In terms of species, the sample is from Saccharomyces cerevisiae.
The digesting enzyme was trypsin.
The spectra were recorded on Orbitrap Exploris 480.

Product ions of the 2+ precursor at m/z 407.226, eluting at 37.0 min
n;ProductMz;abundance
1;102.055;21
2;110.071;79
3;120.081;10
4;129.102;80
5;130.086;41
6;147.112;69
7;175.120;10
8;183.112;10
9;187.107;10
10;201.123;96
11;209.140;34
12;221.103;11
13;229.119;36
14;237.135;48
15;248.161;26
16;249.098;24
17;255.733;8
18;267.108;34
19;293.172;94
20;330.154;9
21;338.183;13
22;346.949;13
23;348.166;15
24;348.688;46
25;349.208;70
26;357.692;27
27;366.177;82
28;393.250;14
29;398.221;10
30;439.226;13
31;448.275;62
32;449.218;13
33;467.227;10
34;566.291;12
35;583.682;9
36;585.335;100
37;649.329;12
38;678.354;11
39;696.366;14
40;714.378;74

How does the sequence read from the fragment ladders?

A precursor at m/z 407.226 with charge 2+ means a neutral mass of 812.437 Da.

y ladder as read from the C-terminus, with water plus a proton (19.018) as the base:
y1 147.112: +128.094 = K
y2 248.161: +101.049 = T
y3 349.208: +101.047 = T
y4 448.275: +99.067 = V
y5 585.335: +137.060 = H
y6 714.378: +129.043 = E
MH+ - last y ion: 99.07 = V

b series, N-terminal residue first, counted from a proton (1.007):
b2 229.119: +228.112 = tentatively D + L/I, or E + V, or M + P, order unknown
b3 366.177: +137.058 = H
b5 566.291: +200.114 = tentatively L/I + S, or T + V, order unknown
MH+ - H2O - last b ion: 229.14 = tentatively K + T, order unknown

matched_peptide = VEHVTTK; calculated_mass = 812.439 Da.

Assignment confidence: 99%
Fragment ions: 585.335 = y5; 201.123 = a2; 293.172 = y5^2; 366.177 = b3; 129.102 = y1-18; 110.071 = immonium H; 714.378 = y6; 349.208 = y3; 147.112 = y1; 448.275 = y4; 237.135 = internal HV; 348.688 = y6-18^2; 130.086 = y1-17; 229.119 = b2; 209.140 = internal HV-28; 267.108 = internal EH; 357.692 = y6^2; 248.161 = y2; 249.098 = internal EH-18; 102.055 = immonium E; 348.166 = b3-18; 696.366 = y6-18; 338.183 = a3; 439.226 = internal HVTT; 566.291 = b5; 649.329 = b6-18; 467.227 = internal EHVT; 398.221 = p-18^2